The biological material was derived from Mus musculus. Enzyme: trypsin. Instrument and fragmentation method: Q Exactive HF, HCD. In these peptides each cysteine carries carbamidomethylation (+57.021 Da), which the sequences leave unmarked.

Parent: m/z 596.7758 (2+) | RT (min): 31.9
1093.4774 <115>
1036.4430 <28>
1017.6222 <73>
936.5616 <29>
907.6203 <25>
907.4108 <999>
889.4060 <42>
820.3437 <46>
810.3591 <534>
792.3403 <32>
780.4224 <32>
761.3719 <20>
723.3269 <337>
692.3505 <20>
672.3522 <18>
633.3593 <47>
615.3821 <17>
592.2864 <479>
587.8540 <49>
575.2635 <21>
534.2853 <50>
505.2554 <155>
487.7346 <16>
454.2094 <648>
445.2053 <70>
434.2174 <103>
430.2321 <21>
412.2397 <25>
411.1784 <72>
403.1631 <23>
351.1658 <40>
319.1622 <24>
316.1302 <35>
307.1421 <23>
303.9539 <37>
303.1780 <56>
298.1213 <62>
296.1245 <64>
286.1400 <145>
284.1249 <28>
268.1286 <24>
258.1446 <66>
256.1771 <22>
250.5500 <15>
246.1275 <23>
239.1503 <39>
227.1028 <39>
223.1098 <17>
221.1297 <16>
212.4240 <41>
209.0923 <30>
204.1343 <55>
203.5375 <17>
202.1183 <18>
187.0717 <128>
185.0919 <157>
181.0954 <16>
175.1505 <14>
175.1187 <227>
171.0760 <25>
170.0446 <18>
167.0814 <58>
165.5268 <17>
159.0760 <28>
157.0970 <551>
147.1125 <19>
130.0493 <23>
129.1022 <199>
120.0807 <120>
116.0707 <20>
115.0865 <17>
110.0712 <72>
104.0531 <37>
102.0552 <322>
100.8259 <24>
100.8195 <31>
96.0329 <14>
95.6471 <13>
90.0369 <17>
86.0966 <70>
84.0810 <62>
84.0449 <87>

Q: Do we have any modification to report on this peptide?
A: No.

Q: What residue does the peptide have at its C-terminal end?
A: R, arginine.

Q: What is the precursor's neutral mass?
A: 1191.537 Da; that is (m/z − 1.00728) times 2.

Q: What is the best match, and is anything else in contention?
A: VGEPSMSAMQR
ID confidence: 0.99

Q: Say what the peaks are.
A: {"imm E-H2O": 84.04, "imm E": 102.06, "imm M": 104.05, "a2": 129.10, "b2": 157.10, "int SA": 159.08, "int PS-H2O": 167.08, "y1": 175.12, "int PS": 185.09, "int GE": 187.07, "int EP-H2O": 209.09, "int EP": 227.10, "a3": 258.14, "b3-H2O": 268.13, "int GEP": 284.12, "b3": 286.14, "int PSM-H2O": 298.12, "y2": 303.18, "int PSM": 316.13, "int PSMS": 403.16, "y3": 434.22, "y8-H2O(2+)": 445.21, "y8(2+)": 454.21, "y4": 505.26, "y5-NH3": 575.26, "y5": 592.29, "y6": 723.33, "y7": 810.36, "y8-H2O": 889.41, "y8": 907.41, "y10": 1093.48}
Apparently also in the isolation window: CLHPLASETFVSKDGK [z=3] - y1 147.11, y2 204.13, y3 319.16, b3 411.18, y5 534.29, y6 633.36, b6 692.35, y7 780.42